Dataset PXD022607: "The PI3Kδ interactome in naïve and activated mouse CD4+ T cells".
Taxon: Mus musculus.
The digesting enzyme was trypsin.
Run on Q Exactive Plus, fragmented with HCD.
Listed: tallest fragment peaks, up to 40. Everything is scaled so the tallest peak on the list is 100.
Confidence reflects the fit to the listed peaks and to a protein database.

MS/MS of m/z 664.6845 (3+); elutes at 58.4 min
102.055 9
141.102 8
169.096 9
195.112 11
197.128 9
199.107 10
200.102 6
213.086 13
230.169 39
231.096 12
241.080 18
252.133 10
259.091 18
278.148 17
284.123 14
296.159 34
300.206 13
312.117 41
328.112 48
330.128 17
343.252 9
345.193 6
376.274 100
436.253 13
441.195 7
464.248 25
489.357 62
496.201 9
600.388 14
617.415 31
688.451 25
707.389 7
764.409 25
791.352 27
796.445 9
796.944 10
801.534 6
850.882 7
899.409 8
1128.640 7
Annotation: y1+ = 376.27, y2+ = 489.36, y3+ = 617.42, y4+ = 688.45, y5+ = 801.53, y8+ = 1128.64, y13++ = 796.45, b2+ = 259.09, b3+ = 330.13, y3-NH3+ = 600.39, b2-H2O+ = 241.08, b3-H2O+ = 312.12, a1+ = 102.06, a2+ = 231.10, int. AP-CO = 141.10, int. AP = 169.10, int. PP = 195.11, int. PT = 199.11, int. AQ = 200.10, int. PD = 213.09, int. PPT-H2O = 278.15, int. APD = 284.12, int. PPT = 296.16, int. PDD = 328.11, int. PDDL = 441.20, int. PPTPA = 464.25, int. PAPDD = 496.20, intact tag = 230.17, y13++ isotope = 796.94
Likeliest peptide: EEAAPPTPAPDDLAQLK(tmt) (very high)
PTMs: a TMT 6/10/11-plex tag on K17
Precursor mass error: -4.9 ppm
Matched intensity: 82%
Backbone bonds with an ion: 9 of 16
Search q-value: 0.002
Order taken from the database: P5-A9, P10-D12